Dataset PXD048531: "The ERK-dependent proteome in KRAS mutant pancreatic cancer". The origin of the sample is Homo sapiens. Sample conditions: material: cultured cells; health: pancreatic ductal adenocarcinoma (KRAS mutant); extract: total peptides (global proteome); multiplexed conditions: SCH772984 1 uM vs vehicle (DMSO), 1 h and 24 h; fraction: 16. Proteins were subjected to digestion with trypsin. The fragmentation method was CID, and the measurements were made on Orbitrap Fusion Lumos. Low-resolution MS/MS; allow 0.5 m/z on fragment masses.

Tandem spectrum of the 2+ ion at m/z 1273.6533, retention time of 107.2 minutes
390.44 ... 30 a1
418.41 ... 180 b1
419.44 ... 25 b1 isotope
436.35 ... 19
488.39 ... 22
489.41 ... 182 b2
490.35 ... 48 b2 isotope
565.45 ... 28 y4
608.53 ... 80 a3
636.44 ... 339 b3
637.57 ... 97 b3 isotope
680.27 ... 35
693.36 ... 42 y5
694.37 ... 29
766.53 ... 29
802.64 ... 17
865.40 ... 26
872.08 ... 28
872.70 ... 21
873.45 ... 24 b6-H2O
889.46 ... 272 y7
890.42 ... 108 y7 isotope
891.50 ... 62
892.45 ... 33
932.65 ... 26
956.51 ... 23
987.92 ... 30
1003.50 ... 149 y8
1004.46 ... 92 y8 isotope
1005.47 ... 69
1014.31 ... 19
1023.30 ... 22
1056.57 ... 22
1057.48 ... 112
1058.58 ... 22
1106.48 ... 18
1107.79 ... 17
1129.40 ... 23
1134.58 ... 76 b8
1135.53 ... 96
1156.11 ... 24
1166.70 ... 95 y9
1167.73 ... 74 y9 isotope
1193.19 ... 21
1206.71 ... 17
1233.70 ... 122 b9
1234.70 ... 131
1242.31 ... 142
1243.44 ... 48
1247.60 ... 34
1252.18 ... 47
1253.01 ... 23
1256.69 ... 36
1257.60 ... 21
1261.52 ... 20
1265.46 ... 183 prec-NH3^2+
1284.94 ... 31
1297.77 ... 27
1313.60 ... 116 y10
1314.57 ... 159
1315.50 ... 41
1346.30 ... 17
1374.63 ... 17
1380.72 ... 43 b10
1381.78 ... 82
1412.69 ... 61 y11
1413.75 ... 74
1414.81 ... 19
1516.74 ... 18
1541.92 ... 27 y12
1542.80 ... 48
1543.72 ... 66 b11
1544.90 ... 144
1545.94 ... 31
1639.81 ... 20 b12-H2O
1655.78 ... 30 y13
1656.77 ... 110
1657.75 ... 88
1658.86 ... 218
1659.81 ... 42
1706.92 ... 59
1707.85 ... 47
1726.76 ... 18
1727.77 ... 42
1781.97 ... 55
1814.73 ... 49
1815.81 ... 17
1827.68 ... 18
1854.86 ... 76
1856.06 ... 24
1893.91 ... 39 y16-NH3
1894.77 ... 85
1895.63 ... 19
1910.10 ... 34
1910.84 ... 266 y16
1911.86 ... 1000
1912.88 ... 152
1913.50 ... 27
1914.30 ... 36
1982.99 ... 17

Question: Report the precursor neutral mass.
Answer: It comes to 2545.292 Da, via (m/z − 1.00728) × 2.

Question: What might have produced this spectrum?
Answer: {"[+304.2071]-IAFPSANEVFYNPVQEFNR": "very strong"}

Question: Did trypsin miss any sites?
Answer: None.